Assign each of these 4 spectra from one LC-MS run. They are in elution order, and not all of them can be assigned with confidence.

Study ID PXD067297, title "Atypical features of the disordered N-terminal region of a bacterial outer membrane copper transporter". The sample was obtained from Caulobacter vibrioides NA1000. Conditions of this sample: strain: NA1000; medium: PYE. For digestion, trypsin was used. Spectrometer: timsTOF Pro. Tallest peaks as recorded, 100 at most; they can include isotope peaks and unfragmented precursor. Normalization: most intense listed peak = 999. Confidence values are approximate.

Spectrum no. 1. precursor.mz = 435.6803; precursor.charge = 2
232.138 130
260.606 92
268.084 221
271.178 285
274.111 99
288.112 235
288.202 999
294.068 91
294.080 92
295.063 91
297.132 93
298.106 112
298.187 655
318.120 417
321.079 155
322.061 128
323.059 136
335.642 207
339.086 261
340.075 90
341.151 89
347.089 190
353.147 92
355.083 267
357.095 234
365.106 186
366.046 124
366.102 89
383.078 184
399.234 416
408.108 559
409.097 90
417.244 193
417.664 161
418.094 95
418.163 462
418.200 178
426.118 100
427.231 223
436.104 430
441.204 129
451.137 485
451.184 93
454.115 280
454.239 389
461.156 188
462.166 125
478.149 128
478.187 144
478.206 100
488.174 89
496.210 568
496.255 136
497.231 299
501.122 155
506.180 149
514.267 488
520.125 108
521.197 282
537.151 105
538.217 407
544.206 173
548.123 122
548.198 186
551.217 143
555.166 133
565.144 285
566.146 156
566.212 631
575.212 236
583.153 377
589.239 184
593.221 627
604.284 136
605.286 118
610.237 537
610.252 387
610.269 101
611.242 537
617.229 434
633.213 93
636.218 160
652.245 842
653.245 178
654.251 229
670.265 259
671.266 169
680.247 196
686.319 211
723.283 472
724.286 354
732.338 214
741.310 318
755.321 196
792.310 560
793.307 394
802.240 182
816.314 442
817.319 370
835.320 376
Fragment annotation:
288.20,y2
514.27,y4-NH3
399.23,y3-H2O
583.15,b5
741.31,y6
271.18,y2-NH3
565.14,b5-H2O
454.12,b4
670.27,y5
335.64,y5²⁺
417.24,y3
671.27,y5 13C
566.15,b5-H2O 13C
322.06,b3-H2O
426.12,a4
340.08,b3
ID: EADNEIR plus an aluminium ion in place of three protons (+23.958 Da), site not determined
How sure: strong

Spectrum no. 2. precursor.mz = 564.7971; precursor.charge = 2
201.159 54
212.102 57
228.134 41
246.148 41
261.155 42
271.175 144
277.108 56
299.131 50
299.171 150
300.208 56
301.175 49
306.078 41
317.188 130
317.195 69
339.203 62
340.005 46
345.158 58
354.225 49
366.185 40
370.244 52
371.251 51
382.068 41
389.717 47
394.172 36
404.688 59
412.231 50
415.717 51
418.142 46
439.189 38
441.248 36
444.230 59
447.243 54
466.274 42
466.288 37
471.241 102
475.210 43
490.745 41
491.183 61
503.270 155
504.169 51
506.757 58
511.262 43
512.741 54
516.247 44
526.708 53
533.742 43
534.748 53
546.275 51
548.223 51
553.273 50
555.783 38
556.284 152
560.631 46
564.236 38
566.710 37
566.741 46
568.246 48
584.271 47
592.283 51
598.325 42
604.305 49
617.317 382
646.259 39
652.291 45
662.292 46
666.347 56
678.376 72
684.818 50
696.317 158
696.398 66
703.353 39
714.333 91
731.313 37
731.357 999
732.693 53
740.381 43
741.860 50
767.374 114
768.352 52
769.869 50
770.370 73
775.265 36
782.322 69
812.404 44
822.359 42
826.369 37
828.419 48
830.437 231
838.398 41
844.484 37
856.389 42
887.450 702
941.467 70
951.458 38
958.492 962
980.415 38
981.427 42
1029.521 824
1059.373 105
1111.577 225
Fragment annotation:
731.36,y6
958.49,y9
1029.52,y10
887.45,y8
617.32,y5
830.44,y7
503.27,y4
556.28,precursor-NH3²⁺
299.17,b4
271.18,a4
471.24,y9-NH3²⁺
714.33,y6-NH3
941.47,y9-NH3
317.20,y3
444.23,y8²⁺
506.76,y10-NH3²⁺
415.72,y7²⁺
812.40,b8
228.13,internal-AGV
366.19,y6²⁺
ID: VAAGVNNWAAR
How sure: strong
Elemental formula: C49H77N17O14
Theoretical neutral mass: 1127.5836 Da
Bonds covered: 8 of 10
Order not fixed by the main ion series: A9-R11

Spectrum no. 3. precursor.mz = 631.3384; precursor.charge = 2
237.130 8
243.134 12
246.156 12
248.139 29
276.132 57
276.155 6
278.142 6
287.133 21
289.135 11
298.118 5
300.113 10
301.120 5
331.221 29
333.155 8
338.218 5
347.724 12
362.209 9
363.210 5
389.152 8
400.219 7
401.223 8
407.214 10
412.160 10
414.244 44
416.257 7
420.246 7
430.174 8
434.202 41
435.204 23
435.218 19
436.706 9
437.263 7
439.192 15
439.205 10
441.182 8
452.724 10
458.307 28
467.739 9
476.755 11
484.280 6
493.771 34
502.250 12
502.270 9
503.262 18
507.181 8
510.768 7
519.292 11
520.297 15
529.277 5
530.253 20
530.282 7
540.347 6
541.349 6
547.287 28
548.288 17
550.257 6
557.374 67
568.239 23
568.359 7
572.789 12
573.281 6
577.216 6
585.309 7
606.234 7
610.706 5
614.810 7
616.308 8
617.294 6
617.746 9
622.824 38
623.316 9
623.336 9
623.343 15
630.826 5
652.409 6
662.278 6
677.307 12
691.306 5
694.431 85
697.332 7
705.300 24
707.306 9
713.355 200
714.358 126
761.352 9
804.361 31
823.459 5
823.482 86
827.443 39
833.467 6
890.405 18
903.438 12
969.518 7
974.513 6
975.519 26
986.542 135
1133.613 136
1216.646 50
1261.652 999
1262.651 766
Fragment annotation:
1133.61,y9
986.54,y8
823.48,y7
694.43,y6
557.37,y5
276.13,b2
622.82,precursor-NH3²⁺
493.77,y8²⁺
804.36,b6
248.14,a2
458.31,y4
705.30,b5
568.24,b4
439.19,b3
903.44,b7
347.72,y6²⁺
677.31,a5
246.16,y2
412.16,internal-YEH-H2O
430.17,internal-YEH
969.52,y8-NH3
540.35,y5-NH3
ID: (+57.02)-AFYEHVVIAR
How sure: moderate

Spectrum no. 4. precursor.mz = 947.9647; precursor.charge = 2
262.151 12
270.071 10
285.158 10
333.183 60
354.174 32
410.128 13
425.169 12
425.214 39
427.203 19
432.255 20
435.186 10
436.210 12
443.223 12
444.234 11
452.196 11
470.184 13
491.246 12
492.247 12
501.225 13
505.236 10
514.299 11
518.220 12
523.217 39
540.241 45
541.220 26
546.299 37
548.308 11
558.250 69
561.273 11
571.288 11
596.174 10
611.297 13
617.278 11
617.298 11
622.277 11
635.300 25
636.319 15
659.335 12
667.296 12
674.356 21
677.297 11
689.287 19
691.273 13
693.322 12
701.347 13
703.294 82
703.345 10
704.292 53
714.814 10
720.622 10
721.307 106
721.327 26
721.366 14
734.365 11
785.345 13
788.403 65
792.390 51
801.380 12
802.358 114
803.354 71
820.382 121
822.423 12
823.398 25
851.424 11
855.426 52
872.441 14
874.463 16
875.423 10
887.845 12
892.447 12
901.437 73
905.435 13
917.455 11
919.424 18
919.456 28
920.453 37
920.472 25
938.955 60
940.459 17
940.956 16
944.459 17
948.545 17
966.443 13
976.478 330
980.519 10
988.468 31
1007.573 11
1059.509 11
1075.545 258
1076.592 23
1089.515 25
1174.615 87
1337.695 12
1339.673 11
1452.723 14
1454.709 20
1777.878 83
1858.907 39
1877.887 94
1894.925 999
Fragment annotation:
1894.93,precursor
976.48,y9
1075.55,y10
820.38,b8
721.31,b7
1174.62,y11
703.29,b7-H2O
901.44,b9-H2O
558.25,b6
788.40,y7
333.18,y3
938.96,precursor-H2O²⁺
704.29,b7-H2O 13C
855.43,y16²⁺
792.39,a8
540.24,b6-H2O
425.21,b5-H2O
546.30,y5
988.47,b10-H2O
919.46,b9
541.22,b6-NH3
1089.52,b11-H2O
674.36,y6
432.26,y4
262.15,y2
443.22,b5
693.32,a7
491.25,internal-IDYV
ID: ANGSIDYVVSTNQNVASR
How sure: very strong
Elemental formula: C78H127N25O30
Theoretical neutral mass: 1893.9181 Da
Bonds covered: 12 of 17
Order not fixed by the main ion series: A1-N2, G3-I5, S10-T11, S17-R18